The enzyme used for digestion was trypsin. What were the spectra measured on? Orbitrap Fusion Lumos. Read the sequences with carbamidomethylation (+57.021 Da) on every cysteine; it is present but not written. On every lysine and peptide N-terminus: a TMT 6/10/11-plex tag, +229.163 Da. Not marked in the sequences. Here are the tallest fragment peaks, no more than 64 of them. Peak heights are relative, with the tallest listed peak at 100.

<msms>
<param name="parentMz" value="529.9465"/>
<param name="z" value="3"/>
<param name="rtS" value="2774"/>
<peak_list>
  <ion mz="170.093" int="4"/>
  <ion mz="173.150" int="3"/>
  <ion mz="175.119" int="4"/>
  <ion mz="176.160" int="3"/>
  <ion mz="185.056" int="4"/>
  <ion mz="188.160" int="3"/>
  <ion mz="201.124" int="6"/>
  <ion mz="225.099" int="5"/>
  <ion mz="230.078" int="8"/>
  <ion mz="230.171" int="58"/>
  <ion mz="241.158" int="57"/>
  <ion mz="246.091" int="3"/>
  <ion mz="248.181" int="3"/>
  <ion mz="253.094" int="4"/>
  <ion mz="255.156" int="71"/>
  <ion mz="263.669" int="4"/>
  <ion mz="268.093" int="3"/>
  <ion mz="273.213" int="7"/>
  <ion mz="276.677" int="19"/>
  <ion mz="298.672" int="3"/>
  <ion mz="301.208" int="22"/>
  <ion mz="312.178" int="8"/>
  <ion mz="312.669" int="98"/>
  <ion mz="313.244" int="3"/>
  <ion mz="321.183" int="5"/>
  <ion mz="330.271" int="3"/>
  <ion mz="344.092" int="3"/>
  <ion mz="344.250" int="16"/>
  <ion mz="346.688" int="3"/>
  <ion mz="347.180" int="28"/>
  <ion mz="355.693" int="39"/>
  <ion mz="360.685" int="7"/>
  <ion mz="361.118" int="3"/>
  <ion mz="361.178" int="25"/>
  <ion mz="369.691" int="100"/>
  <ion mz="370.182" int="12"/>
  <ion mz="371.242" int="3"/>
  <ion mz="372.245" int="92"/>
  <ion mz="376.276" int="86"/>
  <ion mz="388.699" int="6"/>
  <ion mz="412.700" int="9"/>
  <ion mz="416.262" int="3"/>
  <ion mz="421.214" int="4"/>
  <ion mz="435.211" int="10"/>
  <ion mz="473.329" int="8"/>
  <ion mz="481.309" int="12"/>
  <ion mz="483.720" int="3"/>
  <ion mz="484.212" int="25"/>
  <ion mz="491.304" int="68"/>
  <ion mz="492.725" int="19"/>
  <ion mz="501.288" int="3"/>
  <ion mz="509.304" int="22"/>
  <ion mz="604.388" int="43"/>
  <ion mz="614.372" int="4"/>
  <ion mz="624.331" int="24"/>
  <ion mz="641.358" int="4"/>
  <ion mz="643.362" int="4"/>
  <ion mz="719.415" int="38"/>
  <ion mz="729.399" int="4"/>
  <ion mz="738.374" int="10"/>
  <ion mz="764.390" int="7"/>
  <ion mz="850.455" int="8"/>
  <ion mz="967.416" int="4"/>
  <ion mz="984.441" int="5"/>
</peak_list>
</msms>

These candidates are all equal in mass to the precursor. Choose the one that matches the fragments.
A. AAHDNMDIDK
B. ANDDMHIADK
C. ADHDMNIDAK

A = AAHDNMDIDK. The number of matched b and y ions is 16 for A, 3 for B and 2 for C.

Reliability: 0.99
Assignments:
376.276	y1+
491.304	y2+
604.388	y3+
719.415	y4+
850.455	y5+
301.208	b1+
372.245	b2+
509.304	b3+
255.156	b3++
624.331	b4+
312.669	b4++
738.374	b5+
369.691	b5++
435.211	b6++
984.441	b7+
492.725	b7++
360.685	b5-H2O++
361.178	b5-NH3++
967.416	b7-NH3+
483.720	b7-H2O++
484.212	b7-NH3++
273.213	a1+
344.250	a2+
481.309	a3+
225.099	internal-HD-CO
230.078	internal-DN
246.091	internal-NM
253.094	internal-HD
361.118	internal-DNM
230.171	tag ion